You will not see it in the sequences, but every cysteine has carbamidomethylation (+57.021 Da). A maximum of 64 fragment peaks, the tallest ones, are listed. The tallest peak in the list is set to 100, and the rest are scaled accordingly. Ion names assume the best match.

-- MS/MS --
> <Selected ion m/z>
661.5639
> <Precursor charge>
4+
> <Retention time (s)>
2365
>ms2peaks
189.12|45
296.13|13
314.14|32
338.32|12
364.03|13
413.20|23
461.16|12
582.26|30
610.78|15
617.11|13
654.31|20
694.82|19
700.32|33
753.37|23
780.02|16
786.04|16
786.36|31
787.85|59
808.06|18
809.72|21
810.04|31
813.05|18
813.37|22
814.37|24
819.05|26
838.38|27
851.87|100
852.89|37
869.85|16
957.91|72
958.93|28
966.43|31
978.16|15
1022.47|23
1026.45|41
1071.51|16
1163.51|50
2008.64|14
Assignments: 851.87 (b15^2+), 957.91 (b17^2+), 787.85 (b14^2+), 1163.51 (b10), 189.12 (y2), 1026.45 (b9), 700.32 (b6), 314.14 (PSE internal), 582.26 (b10^2+), 819.05 (b22^3+), 814.37 (b7), 413.20 (PSEV internal), 654.31 (PDKPSE internal), 694.82 (b12^2+), 296.13 (PSE-18 internal)
Best candidate: VREAEDNPDHPQADQPDKPSEVVA
Reliability: 90%
Mods: none | Precursor mass error: +2.1 ppm | Intensity explained: 56% | Cleavages seen: 9 of 23 | Neutral mass: 2642.226 Da | Termini: one end was not made by the enzyme | Order not fixed by the main ion series: V1-D6, P8-D9, P11-Q12, A13-D14, P16-D17, K18-V22, V23-A24

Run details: The study's record names Ramazzottius varieornatus and Hypsibius exemplaris. The sample: material: storage cells; treatment: starved 48 h. Digested with trypsin. Instrument and fragmentation method: Orbitrap Exploris 480, HCD.